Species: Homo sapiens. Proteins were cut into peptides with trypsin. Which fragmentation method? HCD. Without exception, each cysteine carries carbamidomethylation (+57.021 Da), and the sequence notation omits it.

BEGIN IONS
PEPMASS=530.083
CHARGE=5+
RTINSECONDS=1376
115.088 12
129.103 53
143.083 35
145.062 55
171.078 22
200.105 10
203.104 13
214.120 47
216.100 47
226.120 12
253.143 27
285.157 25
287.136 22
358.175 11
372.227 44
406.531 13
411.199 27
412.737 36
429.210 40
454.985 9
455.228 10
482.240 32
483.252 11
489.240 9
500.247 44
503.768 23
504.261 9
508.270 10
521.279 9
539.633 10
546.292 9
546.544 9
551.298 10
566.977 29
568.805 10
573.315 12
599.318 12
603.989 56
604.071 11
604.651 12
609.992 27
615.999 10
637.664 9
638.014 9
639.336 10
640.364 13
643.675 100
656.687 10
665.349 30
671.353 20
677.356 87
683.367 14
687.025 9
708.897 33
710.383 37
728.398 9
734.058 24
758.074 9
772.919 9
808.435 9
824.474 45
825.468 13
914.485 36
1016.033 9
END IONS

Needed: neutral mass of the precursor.
The value is 2645.379 Da, the product of (m/z − 1.00728) and 5.

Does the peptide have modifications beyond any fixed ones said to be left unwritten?
Modifications to report: none.

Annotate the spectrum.
372.227 y3
824.474 y7
412.737 y7^2
640.364 y12^2
708.897 y13^2
772.919 y14^2
808.435 y15^2
615.999 y17^3
683.367 y19^3
145.062 b2
216.100 b3
287.136 b4
358.175 b5
429.210 b6
500.247 b7
599.318 b8
129.103 y1-H2O
483.252 y4-NH3
710.383 y6-NH3
914.485 y17-H2O^2
1016.033 y19-NH3^2
411.199 b6-H2O
482.240 b7-H2O
115.088 AA-CO internal
143.083 AA internal
200.105 AQ internal
203.104 TT internal
214.120 AAA internal
226.120 PQ internal
285.157 AAAA internal

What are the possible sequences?
SGAAAAAVTTETAQHAQGAKPQVQPQK
Confidence: 99%

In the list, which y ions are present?
y3, y7, y12, y13, y14, y15, y17 and y19.

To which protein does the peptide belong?
Ferrochelatase, mitochondrial (FECH, P22830), residues 38 to 64.

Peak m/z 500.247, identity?
The ion b7 gives the peak at m/z 500.247; it corresponds to the first 7 residues (SGAAAAA), charge 1+.